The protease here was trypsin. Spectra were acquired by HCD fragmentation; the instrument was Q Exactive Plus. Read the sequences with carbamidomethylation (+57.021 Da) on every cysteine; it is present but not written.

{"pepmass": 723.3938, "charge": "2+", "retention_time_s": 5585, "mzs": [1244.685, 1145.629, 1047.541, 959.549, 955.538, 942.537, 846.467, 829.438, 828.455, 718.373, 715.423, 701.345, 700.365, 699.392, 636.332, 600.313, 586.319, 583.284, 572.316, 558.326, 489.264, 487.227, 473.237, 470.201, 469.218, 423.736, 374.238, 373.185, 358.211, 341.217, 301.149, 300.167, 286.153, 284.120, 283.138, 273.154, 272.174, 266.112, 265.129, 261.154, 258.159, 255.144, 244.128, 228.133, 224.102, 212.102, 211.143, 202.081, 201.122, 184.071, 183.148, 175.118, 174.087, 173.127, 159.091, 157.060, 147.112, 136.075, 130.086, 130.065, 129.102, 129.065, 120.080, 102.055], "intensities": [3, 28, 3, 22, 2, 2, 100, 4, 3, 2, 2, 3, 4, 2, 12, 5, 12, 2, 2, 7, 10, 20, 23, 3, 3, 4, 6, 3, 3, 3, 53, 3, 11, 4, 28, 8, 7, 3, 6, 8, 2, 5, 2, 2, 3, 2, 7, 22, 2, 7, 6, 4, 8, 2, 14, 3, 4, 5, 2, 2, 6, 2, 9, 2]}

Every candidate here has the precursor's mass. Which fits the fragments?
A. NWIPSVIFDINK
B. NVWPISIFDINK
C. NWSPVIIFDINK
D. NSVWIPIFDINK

D

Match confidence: 99%
Annotation:
| m/z | ion |
|---|---|
| 120.080 | Imm-F |
| 129.102 | y1-H2O |
| 130.086 | y1-NH3 |
| 147.112 | y1 |
| 159.091 | Imm-W |
| 174.087 | a2 |
| 183.148 | IP-CO internal |
| 184.071 | b2-H2O |
| 202.081 | b2 |
| 211.143 | IP internal |
| 228.133 | IN internal |
| 244.128 | y2-NH3 |
| 258.159 | VW-CO internal |
| 261.154 | y2 |
| 272.174 | WI-CO internal |
| 273.154 | a3 |
| 283.138 | b3-H2O |
| 284.120 | b3-NH3 |
| 286.153 | VW internal |
| 300.167 | WI internal |
| 301.149 | b3 |
| 358.211 | PIF internal |
| 373.185 | SVW internal |
| 374.238 | y3 |
| 423.736 | y7^2+ |
| 469.218 | b4-H2O |
| 470.201 | b4-NH3 |
| 473.237 | PIFD internal |
| 487.227 | b4 |
| 489.264 | y4 |
| 572.316 | a5 |
| 583.284 | b5-NH3 |
| 586.319 | PIFDI internal |
| 600.313 | b5 |
| 636.332 | y5 |
| 700.365 | PIFDIN internal |
| 828.455 | y7-H2O |
| 829.438 | y7-NH3 |
| 846.467 | y7 |
| 959.549 | y8 |
| 1145.629 | y9 |